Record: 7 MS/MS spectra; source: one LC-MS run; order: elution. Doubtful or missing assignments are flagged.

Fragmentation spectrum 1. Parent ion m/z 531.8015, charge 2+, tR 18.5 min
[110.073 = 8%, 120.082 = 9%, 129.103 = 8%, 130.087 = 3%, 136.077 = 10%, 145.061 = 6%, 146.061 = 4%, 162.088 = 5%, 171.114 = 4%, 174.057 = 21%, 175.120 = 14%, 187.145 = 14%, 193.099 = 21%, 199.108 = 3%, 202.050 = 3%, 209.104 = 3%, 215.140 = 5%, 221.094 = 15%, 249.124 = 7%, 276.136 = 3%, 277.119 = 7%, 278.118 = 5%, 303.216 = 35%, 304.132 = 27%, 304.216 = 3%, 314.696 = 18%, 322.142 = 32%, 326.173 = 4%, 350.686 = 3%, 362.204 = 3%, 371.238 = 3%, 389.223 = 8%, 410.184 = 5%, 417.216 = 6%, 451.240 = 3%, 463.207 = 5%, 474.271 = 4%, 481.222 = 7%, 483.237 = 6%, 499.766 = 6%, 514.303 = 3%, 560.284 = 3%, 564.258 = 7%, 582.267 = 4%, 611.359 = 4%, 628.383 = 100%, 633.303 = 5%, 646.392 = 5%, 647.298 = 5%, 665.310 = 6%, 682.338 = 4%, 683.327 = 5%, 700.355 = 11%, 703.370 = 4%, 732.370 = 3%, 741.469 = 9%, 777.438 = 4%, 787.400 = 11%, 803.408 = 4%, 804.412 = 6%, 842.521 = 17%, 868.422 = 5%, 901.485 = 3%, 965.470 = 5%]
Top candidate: GYTIPIDKR (tentative, 50%) / GYTIPLDKR (tentative, 50%)
These differ only by I and L, which have the same mass.
What each peak is for the first candidate: 175.12 (y1) | 303.22 (y2) | 628.38 (y5) | 314.70 (y5++) | 741.47 (y6) | 371.24 (y6++) | 842.52 (y7) | 221.09 (b2) | 322.14 (b3) | 514.30 (y4-NH3) | 611.36 (y5-NH3) | 304.13 (b3-H2O) | 417.22 (b4-H2O) | 193.10 (a2) | 187.15 (TI-CO internal) | 215.14 (TI internal) | 326.17 (PID internal) | 136.08 (immonium Y)

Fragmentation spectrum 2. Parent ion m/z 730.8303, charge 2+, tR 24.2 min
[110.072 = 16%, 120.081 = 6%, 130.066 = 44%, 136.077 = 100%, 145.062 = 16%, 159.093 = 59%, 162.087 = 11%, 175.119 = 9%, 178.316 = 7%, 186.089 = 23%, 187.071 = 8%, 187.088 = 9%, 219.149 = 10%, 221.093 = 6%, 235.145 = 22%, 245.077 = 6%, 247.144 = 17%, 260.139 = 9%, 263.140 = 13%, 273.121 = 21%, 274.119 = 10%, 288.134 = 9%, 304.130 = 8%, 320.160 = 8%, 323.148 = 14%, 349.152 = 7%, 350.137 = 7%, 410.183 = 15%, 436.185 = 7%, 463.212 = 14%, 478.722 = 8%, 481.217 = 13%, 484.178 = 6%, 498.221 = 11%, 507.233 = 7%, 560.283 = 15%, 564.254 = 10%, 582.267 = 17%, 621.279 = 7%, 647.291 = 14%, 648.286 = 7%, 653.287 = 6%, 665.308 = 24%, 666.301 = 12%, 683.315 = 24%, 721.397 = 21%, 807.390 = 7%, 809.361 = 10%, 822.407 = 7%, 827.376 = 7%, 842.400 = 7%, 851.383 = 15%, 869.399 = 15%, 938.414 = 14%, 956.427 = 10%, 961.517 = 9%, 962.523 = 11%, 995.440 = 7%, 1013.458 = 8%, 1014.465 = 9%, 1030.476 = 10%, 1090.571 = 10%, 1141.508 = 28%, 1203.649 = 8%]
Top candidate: YGVAC[+58.0055]VAFSPNM[+15.9949]K (fairly confident, 90%)
What each peak is: 1141.51 (y10) | 221.09 (b2) | 320.16 (b3) | 869.40 (b8) | 956.43 (b9) | 851.38 (b8-H2O) | 938.41 (b9-H2O) | 120.08 (immonium F) | 136.08 (immonium Y)

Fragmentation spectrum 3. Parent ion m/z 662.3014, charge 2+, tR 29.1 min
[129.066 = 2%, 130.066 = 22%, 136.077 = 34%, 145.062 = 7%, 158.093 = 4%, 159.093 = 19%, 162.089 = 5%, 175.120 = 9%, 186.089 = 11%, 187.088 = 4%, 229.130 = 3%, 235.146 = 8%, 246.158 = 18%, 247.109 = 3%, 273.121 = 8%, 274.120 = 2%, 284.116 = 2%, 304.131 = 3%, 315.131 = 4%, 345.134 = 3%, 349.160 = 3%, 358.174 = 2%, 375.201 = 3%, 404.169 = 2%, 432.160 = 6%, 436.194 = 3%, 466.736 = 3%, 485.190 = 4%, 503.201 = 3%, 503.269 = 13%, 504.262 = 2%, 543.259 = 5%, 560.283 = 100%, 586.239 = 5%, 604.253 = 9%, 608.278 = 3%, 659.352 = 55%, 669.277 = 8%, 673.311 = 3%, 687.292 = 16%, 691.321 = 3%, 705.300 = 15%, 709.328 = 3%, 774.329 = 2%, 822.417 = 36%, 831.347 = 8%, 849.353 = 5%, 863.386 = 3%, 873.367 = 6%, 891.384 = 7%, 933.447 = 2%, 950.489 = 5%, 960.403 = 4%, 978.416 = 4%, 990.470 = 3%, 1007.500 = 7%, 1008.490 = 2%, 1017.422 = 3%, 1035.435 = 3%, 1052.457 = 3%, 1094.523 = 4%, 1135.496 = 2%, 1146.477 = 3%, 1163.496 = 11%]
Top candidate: none found

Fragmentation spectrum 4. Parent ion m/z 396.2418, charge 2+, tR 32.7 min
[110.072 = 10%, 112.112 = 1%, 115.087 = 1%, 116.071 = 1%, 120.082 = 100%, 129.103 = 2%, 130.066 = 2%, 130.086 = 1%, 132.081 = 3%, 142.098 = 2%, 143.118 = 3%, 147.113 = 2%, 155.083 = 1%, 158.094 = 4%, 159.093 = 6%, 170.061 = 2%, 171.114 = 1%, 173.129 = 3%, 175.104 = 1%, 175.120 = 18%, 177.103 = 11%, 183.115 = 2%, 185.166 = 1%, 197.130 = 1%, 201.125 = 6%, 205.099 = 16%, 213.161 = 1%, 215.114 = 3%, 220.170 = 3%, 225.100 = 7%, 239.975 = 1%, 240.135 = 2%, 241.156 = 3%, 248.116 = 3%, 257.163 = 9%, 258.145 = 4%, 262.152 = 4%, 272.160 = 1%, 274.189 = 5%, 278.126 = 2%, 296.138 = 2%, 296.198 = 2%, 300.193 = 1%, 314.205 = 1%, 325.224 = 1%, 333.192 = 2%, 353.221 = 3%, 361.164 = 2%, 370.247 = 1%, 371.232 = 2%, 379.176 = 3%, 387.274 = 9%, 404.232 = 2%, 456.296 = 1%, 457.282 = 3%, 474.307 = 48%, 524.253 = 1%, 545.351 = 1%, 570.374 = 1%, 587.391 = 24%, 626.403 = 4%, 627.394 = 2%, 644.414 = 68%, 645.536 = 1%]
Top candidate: FGLLVSR (confident, 99%)
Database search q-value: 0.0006
Residues the ladder does not order: L4-V5
What each peak is: 175.12 (y1) | 262.15 (y2) | 474.31 (y4) | 587.39 (y5) | 644.41 (y6) | 205.10 (b2) | 158.09 (y1-NH3) | 456.30 (y4-H2O) | 457.28 (y4-NH3) | 626.40 (y6-H2O) | 177.10 (a2) | 143.12 (GL-CO internal) | 171.11 (GL internal) | 185.17 (LV-CO internal) | 213.16 (LV internal) | 300.19 (LVS internal) | 120.08 (immonium F)

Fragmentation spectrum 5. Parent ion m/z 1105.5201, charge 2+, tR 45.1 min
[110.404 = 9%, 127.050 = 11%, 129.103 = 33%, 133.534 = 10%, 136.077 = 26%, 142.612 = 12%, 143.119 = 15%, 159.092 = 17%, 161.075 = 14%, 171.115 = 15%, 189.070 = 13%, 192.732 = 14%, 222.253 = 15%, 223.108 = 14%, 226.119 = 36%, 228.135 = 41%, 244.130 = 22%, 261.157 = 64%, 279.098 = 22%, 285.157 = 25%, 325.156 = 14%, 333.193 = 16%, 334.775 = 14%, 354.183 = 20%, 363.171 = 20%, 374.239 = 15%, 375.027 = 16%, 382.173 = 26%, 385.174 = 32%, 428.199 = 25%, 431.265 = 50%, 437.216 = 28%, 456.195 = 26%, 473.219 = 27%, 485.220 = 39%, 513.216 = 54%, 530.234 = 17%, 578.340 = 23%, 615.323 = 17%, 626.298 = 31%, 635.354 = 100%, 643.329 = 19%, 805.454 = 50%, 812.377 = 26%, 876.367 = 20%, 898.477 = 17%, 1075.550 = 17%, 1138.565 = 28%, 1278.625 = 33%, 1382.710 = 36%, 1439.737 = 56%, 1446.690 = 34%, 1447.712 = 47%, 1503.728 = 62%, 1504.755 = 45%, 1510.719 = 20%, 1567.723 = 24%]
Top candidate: GIGMGNLGPAGM(ox)GM(ox)EGIGFGINK (tentative, 50%) / GIGMGNIGPAGM(ox)GM(ox)EGIGFGINK (tentative, 50%)
These differ only by I and L, which have the same mass.
What each peak is for the first candidate: 261.16 (y2) | 374.24 (y3) | 431.27 (y4) | 578.34 (y5) | 635.35 (y6) | 805.45 (y8) | 1138.57 (y11) | 1510.72 (y15) | 1567.72 (y16) | 171.12 (b2) | 228.14 (b3) | 530.23 (b6) | 643.33 (b7) | 129.10 (y1-H2O) | 244.13 (y2-NH3) | 1278.63 (y13-CH4SO) | 1503.73 (y16-CH4SO) | 513.22 (b6-NH3) | 626.30 (b7-NH3) | 143.12 (a2) | 226.12 (GPA internal) | 285.16 (GNL internal)

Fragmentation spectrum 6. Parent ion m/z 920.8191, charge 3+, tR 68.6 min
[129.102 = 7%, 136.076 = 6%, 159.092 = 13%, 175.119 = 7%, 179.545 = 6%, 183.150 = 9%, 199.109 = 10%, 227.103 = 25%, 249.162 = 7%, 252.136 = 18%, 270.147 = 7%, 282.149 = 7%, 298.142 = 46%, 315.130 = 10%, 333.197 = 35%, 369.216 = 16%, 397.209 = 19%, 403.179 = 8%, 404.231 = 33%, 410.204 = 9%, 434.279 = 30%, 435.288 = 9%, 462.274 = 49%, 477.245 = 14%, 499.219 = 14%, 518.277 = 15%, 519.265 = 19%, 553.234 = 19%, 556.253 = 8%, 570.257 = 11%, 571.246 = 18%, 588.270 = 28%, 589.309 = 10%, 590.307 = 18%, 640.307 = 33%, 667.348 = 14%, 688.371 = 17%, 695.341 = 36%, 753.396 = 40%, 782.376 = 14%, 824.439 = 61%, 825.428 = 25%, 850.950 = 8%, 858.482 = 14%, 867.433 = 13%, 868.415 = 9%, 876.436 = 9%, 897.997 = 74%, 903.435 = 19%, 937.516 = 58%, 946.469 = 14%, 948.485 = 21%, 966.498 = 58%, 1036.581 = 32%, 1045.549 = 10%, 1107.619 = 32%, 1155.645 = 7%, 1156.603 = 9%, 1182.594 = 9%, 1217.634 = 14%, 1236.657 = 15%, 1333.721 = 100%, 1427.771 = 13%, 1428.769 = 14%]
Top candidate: LASPPSQGEVPPGPLPEAVLALYNSTR (fairly confident, 90%)
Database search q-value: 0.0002
Residues the ladder does not order: L1-P4, P5-E9, P11-G13, P14-L15, N24-T26
What each peak is: 175.12 (y1) | 477.25 (y4) | 640.31 (y5) | 753.40 (y6) | 824.44 (y7) | 937.52 (y8) | 1036.58 (y9) | 1107.62 (y10) | 1236.66 (y11) | 1333.72 (y12) | 667.35 (y12++) | 898.00 (y17++) | 369.22 (b4) | 867.43 (b9) | 966.50 (b10) | 1217.63 (b13) | 1427.77 (b15) | 1428.77 (y13-H2O) | 948.49 (b10-H2O) | 1045.55 (b11-H2O) | 199.11 (PE-CO internal) | 227.10 (PE internal) | 252.14 (PPG internal) | 282.15 (SPP internal) | 298.14 (PEA internal) | 315.13 (QGE internal) | 397.21 (PEAV internal) | 410.20 (PPSQ internal) | 462.27 (PPGPL internal) | 499.22 (PSQGE internal) | 136.08 (immonium Y)

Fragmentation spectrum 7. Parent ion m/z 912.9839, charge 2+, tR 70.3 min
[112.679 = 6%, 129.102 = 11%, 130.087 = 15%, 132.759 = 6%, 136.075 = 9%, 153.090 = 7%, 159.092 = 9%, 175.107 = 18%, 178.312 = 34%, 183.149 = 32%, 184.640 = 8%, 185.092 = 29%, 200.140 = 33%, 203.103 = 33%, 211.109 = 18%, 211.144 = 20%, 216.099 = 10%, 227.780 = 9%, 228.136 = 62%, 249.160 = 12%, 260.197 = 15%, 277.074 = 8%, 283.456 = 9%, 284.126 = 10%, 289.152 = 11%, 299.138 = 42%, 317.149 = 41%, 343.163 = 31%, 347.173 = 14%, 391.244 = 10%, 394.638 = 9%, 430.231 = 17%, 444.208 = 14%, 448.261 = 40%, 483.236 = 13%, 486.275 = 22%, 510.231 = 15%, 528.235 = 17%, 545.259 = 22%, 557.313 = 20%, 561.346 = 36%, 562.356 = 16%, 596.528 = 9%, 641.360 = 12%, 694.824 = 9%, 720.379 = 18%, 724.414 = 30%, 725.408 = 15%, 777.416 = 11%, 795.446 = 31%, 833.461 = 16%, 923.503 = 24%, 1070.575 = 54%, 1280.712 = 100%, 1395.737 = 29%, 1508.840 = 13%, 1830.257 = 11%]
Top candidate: TTNLDPIFQAYIGMLK (confident, 99%)
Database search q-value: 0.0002
Residues the ladder does not order: P6-I7, L15-K16
What each peak is: 260.20 (y2) | 391.24 (y3) | 448.26 (y4) | 561.35 (y5) | 724.41 (y6) | 795.45 (y7) | 923.50 (y8) | 1070.58 (y9) | 1280.71 (y11) | 1395.74 (y12) | 1508.84 (y13) | 203.10 (b2) | 317.15 (b3) | 430.23 (b4) | 545.26 (b5) | 129.10 (y1-H2O) | 130.09 (y1-NH3) | 185.09 (b2-H2O) | 299.14 (b3-H2O) | 528.24 (b5-NH3) | 175.11 (a2) | 289.15 (a3) | 183.15 (PI-CO internal) | 200.14 (NL-CO internal) | 211.14 (PI internal) | 216.10 (TN internal) | 228.14 (NL internal) | 343.16 (NLD internal) | 347.17 (FQA internal) | 444.21 (TNLD internal) | 486.28 (PIFQ internal) | 557.31 (PIFQA internal) | 720.38 (PIFQAY internal) | 136.08 (immonium Y)

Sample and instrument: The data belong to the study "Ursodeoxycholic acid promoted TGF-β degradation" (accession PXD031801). The specimen is from Mus musculus. Immunoprecipitates run into SDS-PAGE separation gel, excised, in-gel trypsin digestion; nano reverse-phase C18 capillary LC (acetonitrile/formic acid gradient), ESI, Orbitrap Fusion Lumos / Q Exactive tandem MS. The protease here was trypsin. Instrument and fragmentation method: Orbitrap Fusion Lumos, HCD.